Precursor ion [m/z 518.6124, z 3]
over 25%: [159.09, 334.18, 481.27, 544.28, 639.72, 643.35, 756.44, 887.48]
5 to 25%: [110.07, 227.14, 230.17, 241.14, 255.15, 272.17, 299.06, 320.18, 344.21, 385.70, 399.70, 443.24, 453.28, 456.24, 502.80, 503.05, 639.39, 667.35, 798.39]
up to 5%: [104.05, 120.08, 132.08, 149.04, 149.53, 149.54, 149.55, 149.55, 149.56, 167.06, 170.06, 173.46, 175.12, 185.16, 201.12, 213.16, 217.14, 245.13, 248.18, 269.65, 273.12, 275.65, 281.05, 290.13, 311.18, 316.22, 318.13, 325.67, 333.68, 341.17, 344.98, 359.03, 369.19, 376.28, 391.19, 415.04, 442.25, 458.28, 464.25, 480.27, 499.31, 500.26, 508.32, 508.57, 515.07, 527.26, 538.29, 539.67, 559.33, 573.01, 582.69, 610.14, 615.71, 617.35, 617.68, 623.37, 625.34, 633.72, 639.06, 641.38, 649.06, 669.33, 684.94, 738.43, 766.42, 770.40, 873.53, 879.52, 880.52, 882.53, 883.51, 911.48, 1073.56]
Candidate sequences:
1. [TMT6plex]-NHWMLVTGNPR | 0.99
Chemical formula: C66[13C]4H109N20[15N]O17S | Calculated mass: 1552.8136 Da | Error: +1.2 ppm | Intensity explained: 73% | Bonds covered: 9 of 10 | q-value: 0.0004 | From protein: Cilia- and flagella-associated protein 161 (CFAP161, Q6P656) | Location: 262-272 | Species: Homo sapiens | Residues whose order the peaks leave open: G8-N9
Assigned peaks: 175.12 y1 +R, 272.17 y2 +P, 443.24 y4 +GN, 544.28 y5 +T, 643.35 y6 +V, 756.44 y7 +L, 887.48 y8 +M, 1073.56 y9 +W, 344.21 b1 +[TMT6plex]-N, 481.27 b2 +H, 241.14 b2^2+, 667.35 b3 +W, 334.18 b3^2+, 798.39 b4 +M, 399.70 b4^2+, 911.48 b5 +L, 456.24 b5^2+, 255.15 y2-17, 369.19 y3-17, 527.26 y5-17, 625.34 y6-18, 738.43 y7-18, 464.25 b2-17, 325.67 b3-17^2+, 391.19 b4-17^2+, 316.22 a1, 453.28 a2, 770.40 a4, 185.16 LV-28 internal, 201.12 VT internal, 213.16 LV internal, 217.14 ML-28 internal, 245.13 ML internal, 273.12 TGN internal, 290.13 WM-28 internal, 318.13 WM internal, 104.05 imm(M), 110.07 imm(H), 159.09 imm(W), 230.17 whole tag

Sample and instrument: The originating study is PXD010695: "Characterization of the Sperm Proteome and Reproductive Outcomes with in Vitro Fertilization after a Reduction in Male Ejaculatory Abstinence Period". Organism(s): Homo sapiens. Sample conditions: material: sperm from semen; clinical group: normal. Peptides were produced with trypsin as the protease. Data were collected with HCD fragmentation on Orbitrap Fusion.